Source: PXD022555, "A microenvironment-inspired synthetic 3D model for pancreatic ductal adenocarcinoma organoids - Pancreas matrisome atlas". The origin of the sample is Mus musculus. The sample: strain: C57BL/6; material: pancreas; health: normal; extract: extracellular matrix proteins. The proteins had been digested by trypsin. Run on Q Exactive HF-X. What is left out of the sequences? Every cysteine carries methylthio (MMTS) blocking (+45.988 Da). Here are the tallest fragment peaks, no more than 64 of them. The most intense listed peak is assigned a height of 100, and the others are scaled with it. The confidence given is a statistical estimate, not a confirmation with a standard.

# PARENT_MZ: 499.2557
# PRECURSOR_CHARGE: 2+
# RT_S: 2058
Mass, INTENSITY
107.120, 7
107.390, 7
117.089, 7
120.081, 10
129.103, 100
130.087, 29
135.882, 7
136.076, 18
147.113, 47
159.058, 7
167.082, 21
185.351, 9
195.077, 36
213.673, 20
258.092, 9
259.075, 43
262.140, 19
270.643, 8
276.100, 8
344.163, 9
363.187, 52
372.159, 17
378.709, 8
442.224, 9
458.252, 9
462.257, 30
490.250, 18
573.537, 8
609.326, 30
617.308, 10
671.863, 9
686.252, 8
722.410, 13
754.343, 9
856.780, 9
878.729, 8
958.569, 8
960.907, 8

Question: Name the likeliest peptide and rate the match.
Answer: QM(ox)IFVTDK
Assignment confidence: 0.99
Next best: n/a

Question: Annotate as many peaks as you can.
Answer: 129.103 (y1-H2O), 363.187 (y3), 147.113 (y1), 259.075 (b2-NH3), 462.257 (y4), 609.326 (y5), 130.087 (y1-NH3), 262.140 (y2), 490.250 (parent-H2O++), 372.159 (b3-NH3), 722.410 (y6), 120.081 (imm. F), 617.308 (b5-H2O), 258.092 (b2-H2O), 276.100 (b2)

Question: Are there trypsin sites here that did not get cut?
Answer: Zero missed sites.

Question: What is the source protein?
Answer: Zymogen granule membrane protein 16 (Zg16, Q8K0C5), residues 107 to 114.

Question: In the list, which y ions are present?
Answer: y1, y2, y3, y4, y5 and y6.